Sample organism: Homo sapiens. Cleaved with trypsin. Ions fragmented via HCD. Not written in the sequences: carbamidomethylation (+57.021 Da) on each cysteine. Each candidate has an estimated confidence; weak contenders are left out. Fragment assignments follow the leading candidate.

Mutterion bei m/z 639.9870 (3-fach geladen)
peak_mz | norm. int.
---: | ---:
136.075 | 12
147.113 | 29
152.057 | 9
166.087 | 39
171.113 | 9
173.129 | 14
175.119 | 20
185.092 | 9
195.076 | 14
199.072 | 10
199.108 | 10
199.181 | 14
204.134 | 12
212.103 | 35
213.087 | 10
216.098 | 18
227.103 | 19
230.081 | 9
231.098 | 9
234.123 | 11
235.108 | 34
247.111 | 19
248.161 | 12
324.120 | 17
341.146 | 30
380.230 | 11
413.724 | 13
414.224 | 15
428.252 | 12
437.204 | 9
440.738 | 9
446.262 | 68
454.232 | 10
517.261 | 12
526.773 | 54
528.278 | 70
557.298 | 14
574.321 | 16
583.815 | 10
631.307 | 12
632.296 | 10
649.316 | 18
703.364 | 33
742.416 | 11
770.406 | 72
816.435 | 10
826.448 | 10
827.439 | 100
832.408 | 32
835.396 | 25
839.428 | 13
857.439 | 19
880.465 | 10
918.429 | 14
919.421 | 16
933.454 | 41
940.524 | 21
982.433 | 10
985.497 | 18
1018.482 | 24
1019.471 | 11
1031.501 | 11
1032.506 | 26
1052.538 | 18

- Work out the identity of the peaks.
  770.406 -> b6, 528.278 -> b4, 446.262 -> y4, 933.454 -> y8, 703.364 -> y6, 832.408 -> y7, 147.113 -> y1, 857.439 -> b7, 985.497 -> b8, 574.321 -> y5, 557.298 -> y5-NH3, 839.428 -> b7-H2O, 428.252 -> y4-H2O, 248.161 -> y2, 742.416 -> a6

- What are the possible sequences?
  RELEIESQTEEQPTTK, 99%
Looks chimeric with: NPELPNAAQAQK, charge 2, m/z 640.83; its peaks: 212.103 -> b2, 341.146 -> b3, 454.232 -> b4, 827.439 -> y8, 940.524 -> y9